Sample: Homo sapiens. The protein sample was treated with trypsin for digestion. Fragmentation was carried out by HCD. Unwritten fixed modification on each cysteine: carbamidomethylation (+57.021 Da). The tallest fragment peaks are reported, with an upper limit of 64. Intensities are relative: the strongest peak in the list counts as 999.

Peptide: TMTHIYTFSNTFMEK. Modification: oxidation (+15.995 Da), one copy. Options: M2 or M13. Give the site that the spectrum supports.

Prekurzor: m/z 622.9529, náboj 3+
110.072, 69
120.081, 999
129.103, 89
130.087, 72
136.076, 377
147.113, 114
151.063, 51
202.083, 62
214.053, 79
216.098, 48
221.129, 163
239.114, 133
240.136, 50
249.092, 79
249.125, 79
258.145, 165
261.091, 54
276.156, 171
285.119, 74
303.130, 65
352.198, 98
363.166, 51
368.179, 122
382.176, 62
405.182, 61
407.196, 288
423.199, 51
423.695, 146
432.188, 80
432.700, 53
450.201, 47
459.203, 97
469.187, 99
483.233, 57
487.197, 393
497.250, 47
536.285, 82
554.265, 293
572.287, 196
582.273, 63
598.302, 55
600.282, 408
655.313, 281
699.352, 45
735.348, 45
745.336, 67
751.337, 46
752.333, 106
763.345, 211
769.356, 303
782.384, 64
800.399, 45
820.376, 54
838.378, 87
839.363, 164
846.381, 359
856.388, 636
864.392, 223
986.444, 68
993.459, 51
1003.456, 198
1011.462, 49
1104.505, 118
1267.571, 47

ion(s): b4 at 487.197, b5 at 600.282 and y7 at 856.388 | fits: M2 | does not fit: M13. The peptide is TM(+15.99)THIYTFSNTFMEK, with the modification on M2.

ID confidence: 99%
Peak assignments:
| m/z | ion |
|---|---|
| 120.081 | immonium F |
| 856.388 | y7 |
| 600.282 | b5 |
| 487.197 | b4 |
| 136.076 | immonium Y |
| 846.381 | b7-H2O |
| 769.356 | y6 |
| 554.265 | y4 |
| 407.196 | y3 |
| 655.313 | y5 |
| 864.392 | b7 |
| 763.345 | b6 |
| 1003.456 | y8 |
| 572.287 | a5 |
| 276.156 | y2 |
| 258.145 | y2-H2O |
| 839.363 | y7-NH3 |
| 221.129 | internal TF-CO |
| 423.695 | b7-H2O(2+) |
| 239.114 | internal TH |
| 1104.505 | y9 |
| 147.113 | y1 |
| 752.333 | y6-NH3 |
| 469.187 | b4-H2O |
| 352.198 | internal THI |
| 459.203 | a4 |
| 129.103 | y1-H2O |
| 838.378 | y7-H2O |
| 536.285 | b5-CH4SO |
| 249.092 | b2 |
| 249.125 | internal TF |
| 285.119 | internal SNT-H2O |
| 130.087 | y1-NH3 |
| 110.072 | immonium H |
| 745.336 | b6-H2O |
| 303.130 | internal SNT |
| 582.273 | b5-H2O |
| 202.083 | internal SN |
| 382.176 | b6(2+) |
| 261.091 | internal ME |
| 432.700 | b7(2+) |
| 423.199 | b4-CH4SO |
| 993.459 | b8-H2O |
| 363.166 | internal NTF |
| 1011.462 | b8 |
| 216.098 | internal NT |
| 1267.571 | y10 |
| 450.201 | internal TFSN |
| 699.352 | b6-CH4SO |
| 800.399 | b7-CH4SO |
| 735.348 | a6 |